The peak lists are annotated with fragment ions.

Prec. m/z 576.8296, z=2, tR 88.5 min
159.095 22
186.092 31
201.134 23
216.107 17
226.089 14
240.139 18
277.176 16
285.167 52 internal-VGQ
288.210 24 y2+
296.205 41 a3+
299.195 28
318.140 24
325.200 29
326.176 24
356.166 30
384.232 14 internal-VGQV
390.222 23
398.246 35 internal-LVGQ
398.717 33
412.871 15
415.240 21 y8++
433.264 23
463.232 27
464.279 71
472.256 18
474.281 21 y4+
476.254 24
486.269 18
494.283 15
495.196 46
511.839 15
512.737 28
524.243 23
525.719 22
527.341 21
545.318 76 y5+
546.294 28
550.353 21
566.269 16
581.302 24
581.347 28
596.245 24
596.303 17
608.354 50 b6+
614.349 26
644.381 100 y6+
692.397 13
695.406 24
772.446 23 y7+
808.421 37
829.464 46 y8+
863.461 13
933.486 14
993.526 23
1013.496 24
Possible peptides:
#1 [Gln->pyro-Glu]-QLVGQVAADIR (prob. 0.99)
Mods: cyclisation to pyroglutamate on the N-terminus; Calculated mass: 1151.6299 Da; Intensity explained: 33%; Bond coverage: 6 of 10; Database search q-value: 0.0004; Observed mass: 1151.645 Da

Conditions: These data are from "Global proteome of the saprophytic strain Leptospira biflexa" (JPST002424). The study catalogues the global proteome of the saprophytic spirochete Leptospira biflexa serovar Patoc strain Patoc 1 (Paris). It compares the proteome with that of pathogenic Leptospira interrogans by orthology analysis. The runs are gel sections of SDS-PAGE lanes of L. biflexa protein samples. Peptides were produced with trypsin as the protease. Spectra were acquired on Q Exactive.